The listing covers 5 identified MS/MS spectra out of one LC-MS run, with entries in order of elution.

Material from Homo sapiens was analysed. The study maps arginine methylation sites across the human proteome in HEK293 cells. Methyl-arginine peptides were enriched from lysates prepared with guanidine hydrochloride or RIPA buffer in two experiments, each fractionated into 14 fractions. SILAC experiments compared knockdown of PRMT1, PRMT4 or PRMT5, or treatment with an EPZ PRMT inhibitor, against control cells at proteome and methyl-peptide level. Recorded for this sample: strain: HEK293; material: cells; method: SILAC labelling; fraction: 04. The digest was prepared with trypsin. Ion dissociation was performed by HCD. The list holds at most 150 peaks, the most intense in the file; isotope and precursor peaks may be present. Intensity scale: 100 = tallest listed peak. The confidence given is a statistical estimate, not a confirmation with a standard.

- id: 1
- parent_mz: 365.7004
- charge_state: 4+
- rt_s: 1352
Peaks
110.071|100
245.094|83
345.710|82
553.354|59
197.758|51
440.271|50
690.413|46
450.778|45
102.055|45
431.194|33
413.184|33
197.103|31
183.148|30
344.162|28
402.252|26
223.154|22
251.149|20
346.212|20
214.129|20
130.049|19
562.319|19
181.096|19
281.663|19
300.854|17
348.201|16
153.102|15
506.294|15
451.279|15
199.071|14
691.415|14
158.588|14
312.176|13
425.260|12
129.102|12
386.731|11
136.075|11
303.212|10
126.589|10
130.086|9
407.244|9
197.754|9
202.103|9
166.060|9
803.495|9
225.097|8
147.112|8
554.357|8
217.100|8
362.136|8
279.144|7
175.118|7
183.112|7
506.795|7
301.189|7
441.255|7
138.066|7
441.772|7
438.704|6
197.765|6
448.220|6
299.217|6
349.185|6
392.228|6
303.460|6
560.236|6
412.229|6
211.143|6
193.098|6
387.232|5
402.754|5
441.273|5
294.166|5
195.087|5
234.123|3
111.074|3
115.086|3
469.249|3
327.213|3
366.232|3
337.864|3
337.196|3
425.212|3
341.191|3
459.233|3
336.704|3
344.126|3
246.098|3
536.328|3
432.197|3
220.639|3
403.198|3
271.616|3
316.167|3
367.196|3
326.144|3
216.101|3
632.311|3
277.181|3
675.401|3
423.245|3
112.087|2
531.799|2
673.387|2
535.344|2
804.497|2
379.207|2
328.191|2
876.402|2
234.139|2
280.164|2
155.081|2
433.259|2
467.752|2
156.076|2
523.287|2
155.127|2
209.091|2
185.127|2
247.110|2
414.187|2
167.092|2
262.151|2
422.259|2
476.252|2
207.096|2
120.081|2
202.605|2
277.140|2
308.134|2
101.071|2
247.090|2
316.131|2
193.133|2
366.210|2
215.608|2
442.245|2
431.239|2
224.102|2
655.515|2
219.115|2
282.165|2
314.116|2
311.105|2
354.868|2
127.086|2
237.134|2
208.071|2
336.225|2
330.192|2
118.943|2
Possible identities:
#1 PM(+15.99)VSEPIHIHRK, probability 99%
Marked peaks: 102.06 = imm(E), 110.07 = imm(H), 111.07 = imm(H) M+1, 112.09 = imm(R-NH3), 129.10 = y(1)-H2O, 130.09 = y(1)-NH3, 147.11 = y(1), 181.10 = b(2)-CH4SO, 183.15 = int. PI-CO, 211.14 = int. PI, 217.10 = a(2), 219.12 = int. M(+15.99)V-CO, 220.64 = y(3)(2+), 223.15 = int. IH-CO, 245.09 = b(2), 246.10 = b(2) M+1, 247.11 = int. M(+15.99)V, 251.15 = int. IH, 277.18 = y(4)(2+), 280.16 = b(3)-CH4SO, 294.17 = int. HR, 300.85 = y(7)(3+), 301.19 = y(7)(3+) M+1, 303.21 = y(2), 316.17 = a(3), 337.20 = y(5)-NH3(2+), 344.16 = b(3), 345.71 = y(5)(2+), 346.21 = y(5)(2+) M+1, 348.20 = int. PIH, 367.20 = b(4)-CH4SO, 402.25 = y(6)(2+), 402.75 = y(6)(2+) M+1, 403.20 = a(4), 413.18 = b(4)-H2O, 414.19 = b(4)-H2O M+1, 422.26 = y(3)-H2O, 423.25 = y(3)-NH3, 431.19 = b(4), 432.20 = b(4) M+1, 440.27 = y(3), 441.27 = y(3) M+1, 450.78 = y(7)(2+), 451.28 = y(7)(2+) M+1, 506.29 = y(8)-H2O(2+), 506.80 = y(8)-H2O(2+) M+1, 535.34 = y(4)-H2O, 536.33 = y(4)-NH3, 553.35 = y(4), 554.36 = y(4) M+1, 560.24 = b(5), 673.39 = y(5)-NH3, 690.41 = y(5), 691.42 = y(5) M+1, 803.50 = y(6), 804.50 = y(6) M+1

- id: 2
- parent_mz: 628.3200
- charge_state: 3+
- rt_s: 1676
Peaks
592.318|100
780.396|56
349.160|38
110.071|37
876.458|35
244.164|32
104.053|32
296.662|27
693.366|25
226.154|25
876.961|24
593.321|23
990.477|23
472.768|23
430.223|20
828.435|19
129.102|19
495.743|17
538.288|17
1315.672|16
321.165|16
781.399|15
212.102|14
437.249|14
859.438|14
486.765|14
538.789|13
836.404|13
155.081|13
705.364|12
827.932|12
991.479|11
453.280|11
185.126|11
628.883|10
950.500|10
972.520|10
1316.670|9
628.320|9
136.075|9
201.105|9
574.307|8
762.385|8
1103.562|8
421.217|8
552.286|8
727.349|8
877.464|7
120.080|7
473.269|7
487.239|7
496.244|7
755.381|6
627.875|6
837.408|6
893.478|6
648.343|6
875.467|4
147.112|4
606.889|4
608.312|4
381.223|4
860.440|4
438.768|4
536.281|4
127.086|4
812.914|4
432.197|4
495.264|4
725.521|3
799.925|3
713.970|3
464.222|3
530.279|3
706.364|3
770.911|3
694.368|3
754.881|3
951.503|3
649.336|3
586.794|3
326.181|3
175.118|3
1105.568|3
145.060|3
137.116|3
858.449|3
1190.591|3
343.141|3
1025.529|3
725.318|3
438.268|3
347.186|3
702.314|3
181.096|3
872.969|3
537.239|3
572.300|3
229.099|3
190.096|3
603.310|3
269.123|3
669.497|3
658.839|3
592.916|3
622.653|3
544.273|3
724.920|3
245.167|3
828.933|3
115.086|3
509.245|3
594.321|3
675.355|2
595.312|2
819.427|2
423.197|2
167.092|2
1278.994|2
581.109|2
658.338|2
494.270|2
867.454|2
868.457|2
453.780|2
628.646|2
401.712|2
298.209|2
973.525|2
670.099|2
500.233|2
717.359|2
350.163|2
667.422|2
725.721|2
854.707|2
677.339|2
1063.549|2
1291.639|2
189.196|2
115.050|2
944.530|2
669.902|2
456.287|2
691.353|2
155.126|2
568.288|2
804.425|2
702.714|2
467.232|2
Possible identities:
#1 MPGGPKPGGGPGLSTPGGHPK, probability 99%
Marked peaks: 104.05 = imm(M), 110.07 = imm(H), 115.05 = int. GG, 127.09 = int. PG-CO, 129.10 = y(1)-H2O, 147.11 = y(1), 155.08 = int. PG, 201.11 = a(2), 212.10 = int. PGG, 226.15 = y(2)-H2O, 229.10 = b(2), 244.16 = y(2), 245.17 = y(2) M+1, 269.12 = int. PGGG, 296.66 = y(6)(2+), 343.14 = b(4), 347.19 = y(7)(2+), 349.16 = int. PGGH, 350.16 = int. PGGH M+1, 381.22 = y(3), 421.22 = y(4)-NH3, 423.20 = int. PGGGPG, 437.25 = int. PGGPK, 467.23 = b(11)(2+), 494.27 = int. PKPGGG, 495.26 = y(5), 495.74 = b(12)(2+), 496.24 = b(12)(2+) M+1, 544.27 = y(12)-NH3(2+), 552.29 = b(13)(2+), 568.29 = b(6), 572.30 = y(13)-H2O(2+), 586.79 = b(14)-H2O(2+), 592.32 = y(6), 593.32 = y(6) M+1, 594.32 = y(6) M+2, 622.65 = parent-NH3(3+), 628.32 = parent(3+), 649.34 = y(15)-H2O(2+), 658.34 = y(15)(2+), 658.84 = y(15)(2+) M+1, 675.36 = y(7)-H2O, 693.37 = y(7), 694.37 = y(7) M+1, 762.39 = y(8)-H2O, 770.91 = y(17)(2+), 780.40 = y(8), 781.40 = y(8) M+1, 819.43 = y(19)-NH3(2+), 827.93 = y(19)(2+), 828.44 = y(19)(2+) M+1, 828.93 = y(19)(2+) M+2, 836.40 = b(10), 837.41 = b(10) M+1, 867.45 = y(20)-H2O(2+), 875.47 = y(9)-H2O, 876.46 = y(20)(2+), 876.96 = y(20)(2+) M+1, 877.46 = y(20)(2+) M+2, 893.48 = y(9), 950.50 = y(10), 951.50 = y(10) M+1, 990.48 = b(12), 991.48 = b(12) M+1, 1103.56 = b(13), 1190.59 = b(14), 1291.64 = b(15), 1315.67 = y(15), 1316.67 = y(15) M+1

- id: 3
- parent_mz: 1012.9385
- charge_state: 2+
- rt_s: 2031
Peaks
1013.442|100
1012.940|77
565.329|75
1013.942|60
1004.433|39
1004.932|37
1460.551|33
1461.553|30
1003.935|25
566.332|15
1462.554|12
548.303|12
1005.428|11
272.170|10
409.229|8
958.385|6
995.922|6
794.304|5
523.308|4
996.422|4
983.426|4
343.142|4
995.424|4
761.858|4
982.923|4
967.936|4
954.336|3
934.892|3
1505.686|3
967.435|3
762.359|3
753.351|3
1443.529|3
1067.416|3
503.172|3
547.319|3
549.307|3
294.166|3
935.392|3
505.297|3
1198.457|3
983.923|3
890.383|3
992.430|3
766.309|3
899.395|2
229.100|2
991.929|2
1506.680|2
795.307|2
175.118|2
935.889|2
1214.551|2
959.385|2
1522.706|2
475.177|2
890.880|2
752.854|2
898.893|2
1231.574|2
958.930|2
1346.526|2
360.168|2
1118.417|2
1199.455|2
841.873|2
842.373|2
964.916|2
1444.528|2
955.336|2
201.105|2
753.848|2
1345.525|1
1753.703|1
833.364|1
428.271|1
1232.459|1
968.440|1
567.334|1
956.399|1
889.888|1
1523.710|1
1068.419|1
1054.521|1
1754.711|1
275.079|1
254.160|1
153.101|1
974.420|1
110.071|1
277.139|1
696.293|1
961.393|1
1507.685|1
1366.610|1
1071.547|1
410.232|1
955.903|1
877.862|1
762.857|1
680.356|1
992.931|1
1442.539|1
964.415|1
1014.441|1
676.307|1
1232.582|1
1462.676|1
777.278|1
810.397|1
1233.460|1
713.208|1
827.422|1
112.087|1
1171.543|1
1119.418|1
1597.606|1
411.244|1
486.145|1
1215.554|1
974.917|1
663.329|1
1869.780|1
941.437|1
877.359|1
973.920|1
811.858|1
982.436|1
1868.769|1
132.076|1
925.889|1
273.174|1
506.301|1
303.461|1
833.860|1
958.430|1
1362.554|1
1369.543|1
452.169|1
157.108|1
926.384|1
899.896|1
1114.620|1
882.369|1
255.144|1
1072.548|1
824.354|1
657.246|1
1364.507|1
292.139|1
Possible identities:
#1 PMNC(+57.02)PGHC(+57.02)LMFDHRPR, probability 99%
Marked peaks: 110.07 = imm(H), 112.09 = imm(R-NH3), 157.11 = y(1)-H2O, 175.12 = y(1), 201.11 = a(2), 229.10 = b(2), 254.16 = y(2)-H2O, 255.14 = y(2)-NH3, 272.17 = y(2), 273.17 = y(2) M+1, 275.08 = int. NC(+57.02), 292.14 = int. PGH, 294.17 = int. HR, 343.14 = b(3), 411.24 = y(3)-NH3, 428.27 = y(3), 452.17 = int. C(+57.02)PGH, 475.18 = a(4), 486.15 = b(4)-NH3, 503.17 = b(4), 547.32 = y(4)-H2O, 548.30 = y(4)-NH3, 549.31 = y(4)-NH3 M+1, 565.33 = y(4), 566.33 = y(4) M+1, 567.33 = y(4) M+2, 657.25 = b(6), 663.33 = y(5)-NH3, 676.31 = y(10)-NH3(2+), 680.36 = y(5), 696.29 = int. PGHC(+57.02)LM, 752.85 = y(12)-H2O(2+), 753.35 = y(12)-NH3(2+), 753.85 = y(12)-NH3(2+) M+1, 761.86 = y(12)(2+), 762.36 = y(12)(2+) M+1, 762.86 = y(12)(2+) M+2, 766.31 = a(7), 777.28 = b(7)-NH3, 794.30 = b(7), 795.31 = b(7) M+1, 810.40 = y(6)-NH3, 827.42 = y(6), 833.36 = y(13)-NH3(2+), 833.86 = y(13)-NH3(2+) M+1, 841.87 = y(13)(2+), 842.37 = y(13)(2+) M+1, 877.36 = b(14)(2+), 877.86 = b(14)(2+) M+1, 889.89 = y(14)-H2O(2+), 890.38 = y(14)-NH3(2+), 890.88 = y(14)-NH3(2+) M+1, 898.89 = y(14)(2+), 899.40 = y(14)(2+) M+1, 899.90 = y(14)(2+) M+2, 925.89 = b(15)(2+), 926.38 = b(15)(2+) M+1, 941.44 = y(7)-NH3, 954.34 = b(8), 955.34 = b(8) M+1, 955.90 = y(15)-NH3(2+), 956.40 = y(15)-NH3(2+) M+1, 964.42 = y(15)(2+), 964.92 = y(15)(2+) M+1, 1003.94 = parent-H2O(2+), 1004.43 = parent-NH3(2+), 1004.93 = parent-NH3(2+) M+1, 1005.43 = parent-NH3(2+) M+2, 1012.94 = parent(2+), 1013.44 = parent(2+) M+1, 1013.94 = parent(2+) M+2, 1014.44 = parent(2+) M+3, 1054.52 = y(8)-NH3, 1067.42 = b(9), 1068.42 = b(9) M+1, 1071.55 = y(8), 1072.55 = y(8) M+1, 1198.46 = b(10), 1199.46 = b(10) M+1, 1214.55 = y(9)-NH3, 1215.55 = y(9)-NH3 M+1, 1231.57 = y(9), 1232.58 = y(9) M+1, 1345.53 = b(11), 1346.53 = b(11) M+1, 1442.54 = b(12)-H2O, 1443.53 = b(12)-NH3, 1444.53 = b(12)-NH3 M+1, 1460.55 = b(12), 1461.55 = b(12) M+1, 1462.55 = b(12) M+2, 1505.69 = y(12)-NH3, 1506.68 = y(12)-NH3 M+1, 1507.69 = y(12)-NH3 M+2, 1522.71 = y(12), 1523.71 = y(12) M+1, 1597.61 = b(13), 1753.70 = b(14), 1754.71 = b(14) M+1

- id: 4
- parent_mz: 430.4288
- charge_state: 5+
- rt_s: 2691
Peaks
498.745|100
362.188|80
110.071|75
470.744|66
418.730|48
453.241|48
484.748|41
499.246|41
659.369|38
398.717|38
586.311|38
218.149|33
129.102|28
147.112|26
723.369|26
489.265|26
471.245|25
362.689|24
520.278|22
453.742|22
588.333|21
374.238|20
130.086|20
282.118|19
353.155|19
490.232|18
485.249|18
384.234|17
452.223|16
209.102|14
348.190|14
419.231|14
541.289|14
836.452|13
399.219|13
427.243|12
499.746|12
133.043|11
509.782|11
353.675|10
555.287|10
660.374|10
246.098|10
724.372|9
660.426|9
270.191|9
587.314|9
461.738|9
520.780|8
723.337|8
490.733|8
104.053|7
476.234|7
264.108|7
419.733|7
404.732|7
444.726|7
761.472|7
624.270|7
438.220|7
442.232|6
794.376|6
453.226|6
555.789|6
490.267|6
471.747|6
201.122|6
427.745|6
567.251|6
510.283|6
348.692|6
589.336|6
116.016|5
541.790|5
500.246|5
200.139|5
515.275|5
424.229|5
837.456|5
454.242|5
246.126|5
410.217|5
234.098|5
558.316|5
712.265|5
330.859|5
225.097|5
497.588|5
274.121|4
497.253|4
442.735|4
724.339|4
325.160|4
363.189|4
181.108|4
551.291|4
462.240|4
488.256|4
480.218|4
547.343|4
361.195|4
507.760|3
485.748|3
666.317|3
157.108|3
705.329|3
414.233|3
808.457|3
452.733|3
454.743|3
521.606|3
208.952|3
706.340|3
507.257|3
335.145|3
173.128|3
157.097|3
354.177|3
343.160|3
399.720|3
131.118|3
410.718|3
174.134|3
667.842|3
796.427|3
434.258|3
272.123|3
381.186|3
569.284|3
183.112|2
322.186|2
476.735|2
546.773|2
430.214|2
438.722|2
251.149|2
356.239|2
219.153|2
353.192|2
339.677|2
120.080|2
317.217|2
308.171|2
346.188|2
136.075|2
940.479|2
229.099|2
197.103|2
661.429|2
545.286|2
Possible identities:
#1 RINMAHLC(+57.02)IVGSHAVN(+0.98)GVAK, probability 99%
Marked peaks: 104.05 = imm(M), 110.07 = imm(H), 129.10 = y(1)-H2O, 130.09 = y(1)-NH3, 133.04 = imm(C(cam)), 147.11 = y(1), 157.10 = int. VG, 181.11 = int. AH-CO, 197.10 = int. SH-CO, 200.14 = y(2)-H2O, 201.12 = y(2)-NH3, 209.10 = int. AH, 218.15 = y(2), 219.15 = y(2) M+1, 225.10 = int. SH, 246.13 = int. LC(+57.02)-CO, 251.15 = int. HL, 264.11 = int. GSH-H2O, 270.19 = b(2), 272.12 = int. VN(+0.98)G, 274.12 = int. LC(+57.02), 282.12 = int. GSH, 308.17 = int. HAV, 317.22 = y(3), 322.19 = int. AHL, 343.16 = int. AVN(+0.98)G, 353.16 = int. GSHA, 353.68 = b(6)-NH3(2+), 354.18 = b(6)-NH3(2+) M+1, 356.24 = a(3), 362.19 = b(6)(2+), 362.69 = b(6)(2+) M+1, 363.19 = b(6)(2+) M+2, 374.24 = y(4), 381.19 = int. VGSH, 384.23 = b(3), 398.72 = y(8)(2+), 399.22 = y(8)(2+) M+1, 399.72 = y(8)(2+) M+2, 410.22 = b(7)-NH3(2+), 410.72 = b(7)-NH3(2+) M+1, 418.73 = b(7)(2+), 419.23 = b(7)(2+) M+1, 419.73 = b(7)(2+) M+2, 442.23 = y(9)(2+), 442.74 = y(9)(2+) M+1, 453.23 = int. MAHL, 461.74 = y(10)-H2O(2+), 462.24 = y(10)-H2O(2+) M+1, 470.74 = y(10)(2+), 471.25 = y(10)(2+) M+1, 471.75 = y(10)(2+) M+2, 489.27 = y(5), 490.23 = b(8)-NH3(2+), 490.27 = y(5) M+1, 490.73 = b(8)-NH3(2+) M+1, 497.25 = b(13)(3+), 497.59 = b(13)(3+) M+1, 498.75 = b(8)(2+), 499.25 = b(8)(2+) M+1, 499.75 = b(8)(2+) M+2, 500.25 = b(8)(2+) M+3, 515.28 = b(4), 520.28 = y(11)(2+), 520.78 = y(11)(2+) M+1, 521.61 = y(15)(3+), 545.29 = y(16)(3+), 546.77 = b(9)-NH3(2+), 555.29 = b(9)(2+), 555.79 = b(9)(2+) M+1, 558.32 = a(5), 569.28 = b(5)-NH3, 586.31 = b(5), 587.31 = b(5) M+1, 588.33 = y(6), 589.34 = y(6) M+1, 659.37 = y(7), 660.37 = y(7) M+1, 667.84 = b(12)-H2O(2+), 723.37 = b(6), 724.37 = b(6) M+1, 796.43 = y(8), 808.46 = a(7), 836.45 = b(7), 837.46 = b(7) M+1, 940.48 = y(10)

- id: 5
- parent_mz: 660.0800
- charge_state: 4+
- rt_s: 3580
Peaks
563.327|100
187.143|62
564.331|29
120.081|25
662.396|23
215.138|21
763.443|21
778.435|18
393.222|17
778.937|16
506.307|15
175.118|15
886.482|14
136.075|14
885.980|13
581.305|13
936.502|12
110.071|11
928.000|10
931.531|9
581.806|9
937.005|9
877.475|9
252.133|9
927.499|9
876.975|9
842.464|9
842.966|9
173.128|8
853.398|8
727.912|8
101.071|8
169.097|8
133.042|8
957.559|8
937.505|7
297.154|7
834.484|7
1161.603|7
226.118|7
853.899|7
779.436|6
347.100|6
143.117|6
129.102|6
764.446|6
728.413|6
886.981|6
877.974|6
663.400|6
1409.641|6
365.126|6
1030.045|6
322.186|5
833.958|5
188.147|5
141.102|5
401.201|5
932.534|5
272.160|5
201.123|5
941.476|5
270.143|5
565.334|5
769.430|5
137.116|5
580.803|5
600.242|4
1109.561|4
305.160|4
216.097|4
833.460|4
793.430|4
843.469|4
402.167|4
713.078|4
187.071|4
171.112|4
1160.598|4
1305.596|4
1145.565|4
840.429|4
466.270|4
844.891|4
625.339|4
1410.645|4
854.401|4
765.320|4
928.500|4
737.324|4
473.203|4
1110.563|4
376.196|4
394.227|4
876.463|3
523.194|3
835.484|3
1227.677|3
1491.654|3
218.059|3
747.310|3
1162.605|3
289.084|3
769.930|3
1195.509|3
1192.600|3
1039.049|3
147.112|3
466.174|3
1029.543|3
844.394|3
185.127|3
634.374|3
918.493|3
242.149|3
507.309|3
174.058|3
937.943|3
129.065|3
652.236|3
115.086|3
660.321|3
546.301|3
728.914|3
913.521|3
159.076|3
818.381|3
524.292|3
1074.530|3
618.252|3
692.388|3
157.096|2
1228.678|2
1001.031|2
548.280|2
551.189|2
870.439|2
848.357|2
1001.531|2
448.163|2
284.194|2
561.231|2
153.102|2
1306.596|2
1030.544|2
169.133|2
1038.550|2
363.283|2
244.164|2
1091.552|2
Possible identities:
#1 TLGEC(+57.02)GFTSQTARPQAPATVGLAFR at M+1, probability 90%
Marked peaks: 101.07 = imm(Q), 120.08 = imm(F), 129.10 = int. VG-CO, 133.04 = imm(C(cam)), 141.10 = int. AP-CO, 143.12 = int. LG-CO, 157.10 = int. VG, 159.08 = int. GE-CO, 169.10 = int. AP, 171.11 = int. LG, 173.13 = int. TV-CO, 175.12 = y(1), 185.13 = int. LA, 187.07 = int. GE, 187.14 = a(2), 188.15 = a(2) M+1, 201.12 = int. TV, 215.14 = b(2), 216.10 = int. SQ, 218.06 = int. C(+57.02)G, 226.12 = int. PQ, 242.15 = int. GLA, 244.16 = a(3), 252.13 = int. PAT-H2O, 270.14 = int. PAT, 272.16 = b(3), 297.15 = int. PQA, 305.16 = y(2)-NH3, 322.19 = y(2), 347.10 = int. GEC(+57.02), 365.13 = int. C(+57.02)GF, 376.20 = y(3)-NH3, 393.22 = y(3), 394.23 = y(3) M+1, 401.20 = b(4), 466.17 = int. C(+57.02)GFT, 466.27 = y(9)(2+), 506.31 = y(4), 507.31 = y(4) M+1, 546.30 = y(5)-NH3, 561.23 = b(5), 563.33 = y(5), 564.33 = y(5) M+1, 565.33 = y(5) M+2, 600.24 = b(6)-H2O, 618.25 = b(6), 662.40 = y(6), 663.40 = y(6) M+1, 692.39 = y(13)(2+), 727.91 = y(14)(2+), 728.41 = y(14)(2+) M+1, 728.91 = y(14)(2+) M+2, 737.32 = a(7), 747.31 = b(7)-H2O, 763.44 = y(7), 764.45 = y(7) M+1, 765.32 = b(7), 769.43 = y(15)-H2O(2+), 769.93 = y(15)-H2O(2+) M+1, 778.44 = y(15)(2+), 778.94 = y(15)(2+) M+1, 779.44 = y(15)(2+) M+2, 833.46 = y(16)-H2O(2+), 833.96 = y(16)-NH3(2+), 834.48 = y(8), 835.48 = y(8) M+1, 842.46 = y(16)(2+), 842.97 = y(16)(2+) M+1, 843.47 = y(16)(2+) M+2, 844.39 = b(16)-H2O(2+), 844.89 = b(16)-NH3(2+), 848.36 = b(8)-H2O, 853.40 = b(16)(2+), 853.90 = b(16)(2+) M+1, 854.40 = b(16)(2+) M+2, 876.98 = y(17)-H2O(2+), 877.48 = y(17)-H2O(2+) M+1, 877.97 = y(17)-H2O(2+) M+2, 885.98 = y(17)(2+), 886.48 = y(17)(2+) M+1, 886.98 = y(17)(2+) M+2, 913.52 = y(9)-H2O, 927.50 = y(18)-H2O(2+), 928.00 = y(18)-H2O(2+) M+1, 928.50 = y(18)-H2O(2+) M+2, 931.53 = y(9), 932.53 = y(9) M+1, 936.50 = y(18)(2+), 937.01 = y(18)(2+) M+1, 937.51 = y(18)(2+) M+2, 1001.03 = y(19)-H2O(2+), 1001.53 = y(19)-H2O(2+) M+1, 1029.54 = y(20)-H2O(2+), 1030.05 = y(20)-H2O(2+) M+1, 1030.54 = y(20)-H2O(2+) M+2, 1038.55 = y(20)(2+), 1039.05 = y(20)(2+) M+1, 1109.56 = y(21)-H2O(2+), 1227.68 = y(12), 1228.68 = y(12) M+1, 1409.64 = b(13), 1410.65 = b(13) M+1